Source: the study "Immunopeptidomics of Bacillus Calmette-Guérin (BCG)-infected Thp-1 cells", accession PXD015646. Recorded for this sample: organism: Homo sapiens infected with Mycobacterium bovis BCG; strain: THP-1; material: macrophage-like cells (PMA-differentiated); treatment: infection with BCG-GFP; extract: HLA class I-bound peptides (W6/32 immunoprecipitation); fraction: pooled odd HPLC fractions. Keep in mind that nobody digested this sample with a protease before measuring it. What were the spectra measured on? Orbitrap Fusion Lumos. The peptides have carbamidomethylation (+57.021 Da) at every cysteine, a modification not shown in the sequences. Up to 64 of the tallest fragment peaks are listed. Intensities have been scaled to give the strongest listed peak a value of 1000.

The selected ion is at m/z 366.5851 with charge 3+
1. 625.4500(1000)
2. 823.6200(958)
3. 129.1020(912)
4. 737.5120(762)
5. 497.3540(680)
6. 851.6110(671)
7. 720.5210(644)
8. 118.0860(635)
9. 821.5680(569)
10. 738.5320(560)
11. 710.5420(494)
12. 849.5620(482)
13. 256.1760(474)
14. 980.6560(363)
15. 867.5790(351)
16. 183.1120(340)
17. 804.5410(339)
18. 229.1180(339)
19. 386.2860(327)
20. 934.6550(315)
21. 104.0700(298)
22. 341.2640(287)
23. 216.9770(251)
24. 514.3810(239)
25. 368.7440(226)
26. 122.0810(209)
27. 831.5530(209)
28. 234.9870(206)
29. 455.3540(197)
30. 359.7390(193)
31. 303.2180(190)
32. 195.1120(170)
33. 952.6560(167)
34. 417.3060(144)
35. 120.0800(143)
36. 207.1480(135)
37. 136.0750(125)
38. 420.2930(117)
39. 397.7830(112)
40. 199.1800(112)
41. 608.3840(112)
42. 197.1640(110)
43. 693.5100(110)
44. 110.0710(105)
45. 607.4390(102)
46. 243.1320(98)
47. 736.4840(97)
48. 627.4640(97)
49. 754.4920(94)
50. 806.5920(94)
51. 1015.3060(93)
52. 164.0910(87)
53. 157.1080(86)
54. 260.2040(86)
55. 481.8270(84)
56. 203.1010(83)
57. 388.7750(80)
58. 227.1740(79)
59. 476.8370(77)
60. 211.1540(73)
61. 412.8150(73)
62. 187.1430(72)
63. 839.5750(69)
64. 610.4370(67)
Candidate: RVIKKLLEV (secure)
Mods: none | Calculated monoisotopic mass: 1096.7332 Da | Explained intensity: 44% | Backbone bonds with an ion: 6 of 8 | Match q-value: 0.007 | Protein match: Protein FAM200B (FAM200B, P0CF97) | Stretches of unproven order: R1-V2, I3-K4
Peak labels:
1. 625.4500(1000) b5
2. 823.6200(958) a7
3. 129.1020(912) ?
4. 737.5120(762) ?
5. 497.3540(680) b4
6. 851.6110(671) b7
7. 720.5210(644) b6-H2O
8. 118.0860(635) y1
9. 821.5680(569) ?
10. 738.5320(560) b6
11. 710.5420(494) a6
12. 849.5620(482) ?
13. 256.1760(474) b2
14. 980.6560(363) b8
15. 867.5790(351) ?
16. 183.1120(340) ?
17. 804.5410(339) ?
18. 229.1180(339) y2-H2O
19. 386.2860(327) ?
20. 934.6550(315) ?
21. 104.0700(298) ?
22. 341.2640(287) a3
23. 216.9770(251) ?
24. 514.3810(239) ?
25. 368.7440(226) ?
26. 122.0810(209) ?
27. 831.5530(209) ?
28. 234.9870(206) ?
29. 455.3540(197) ?
30. 359.7390(193) ?
31. 303.2180(190) ?
32. 195.1120(170) ?
33. 952.6560(167) ?
34. 417.3060(144) b7-H2O++
35. 120.0800(143) b2-NH3++
36. 207.1480(135) ?
37. 136.0750(125) ?
38. 420.2930(117) ?
39. 397.7830(112) ?
40. 199.1800(112) ?
41. 608.3840(112) ?
42. 197.1640(110) ?
43. 693.5100(110) ?
44. 110.0710(105) ?
45. 607.4390(102) b5-H2O
46. 243.1320(98) ?
47. 736.4840(97) ?
48. 627.4640(97) ?
49. 754.4920(94) ?
50. 806.5920(94) ?
51. 1015.3060(93) ?
52. 164.0910(87) ?
53. 157.1080(86) ?
54. 260.2040(86) ?
55. 481.8270(84) b8-H2O++
56. 203.1010(83) ?
57. 388.7750(80) ?
58. 227.1740(79) ?
59. 476.8370(77) ?
60. 211.1540(73) ?
61. 412.8150(73) ?
62. 187.1430(72) ?
63. 839.5750(69) ?
64. 610.4370(67) ?